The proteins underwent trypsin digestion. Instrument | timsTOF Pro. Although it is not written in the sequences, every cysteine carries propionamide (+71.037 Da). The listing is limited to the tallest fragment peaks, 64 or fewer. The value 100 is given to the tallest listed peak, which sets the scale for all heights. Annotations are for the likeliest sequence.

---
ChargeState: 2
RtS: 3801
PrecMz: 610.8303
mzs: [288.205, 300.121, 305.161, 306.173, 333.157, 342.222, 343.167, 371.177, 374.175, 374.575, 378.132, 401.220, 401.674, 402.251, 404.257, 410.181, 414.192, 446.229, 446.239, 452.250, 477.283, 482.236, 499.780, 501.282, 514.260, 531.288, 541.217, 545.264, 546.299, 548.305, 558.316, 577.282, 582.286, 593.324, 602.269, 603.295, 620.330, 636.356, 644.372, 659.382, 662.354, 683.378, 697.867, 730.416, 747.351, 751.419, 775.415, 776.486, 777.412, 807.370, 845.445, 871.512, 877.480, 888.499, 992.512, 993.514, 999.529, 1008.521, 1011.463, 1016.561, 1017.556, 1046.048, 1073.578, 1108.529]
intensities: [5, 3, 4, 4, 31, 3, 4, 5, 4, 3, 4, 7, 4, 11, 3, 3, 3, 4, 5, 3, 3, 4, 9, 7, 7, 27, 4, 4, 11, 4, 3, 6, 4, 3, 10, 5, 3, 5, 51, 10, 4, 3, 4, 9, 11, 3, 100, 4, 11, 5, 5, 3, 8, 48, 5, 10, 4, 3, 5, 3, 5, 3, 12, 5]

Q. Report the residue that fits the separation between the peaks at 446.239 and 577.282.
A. Measured gap 131.043 versus residue mass 131.040: a match to methionine (M).

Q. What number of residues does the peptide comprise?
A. It contains 10 residues.

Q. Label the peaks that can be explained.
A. 288.205: y2+; 402.251: y3+; 531.288: y4+; 644.372: y5+; 775.415: y6+; 888.499: y7+; 1016.561: y8+; 1073.578: y9+; 333.157: b3+; 446.239: b4+; 577.282: b5+; 514.260: y4-NH3+; 999.529: y8-NH3+; 499.780: y8-H2O++; 305.161: a3+; 374.175: internal MIE

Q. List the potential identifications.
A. {"FGQIMIENLR": "secure"}

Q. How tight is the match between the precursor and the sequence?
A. +6.3 ppm, based on a calculated m/z of 610.8264.

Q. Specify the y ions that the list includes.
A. y2, y3, y4, y5, y6, y7, y8 and y9.

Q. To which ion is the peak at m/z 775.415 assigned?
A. The ion y6+ accounts for m/z 775.415: the last 6 residues (MIENLR), charge 1+.

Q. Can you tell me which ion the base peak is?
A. m/z 775.415 is due to y6+, that is, the last 6 residues (MIENLR), charge 1+.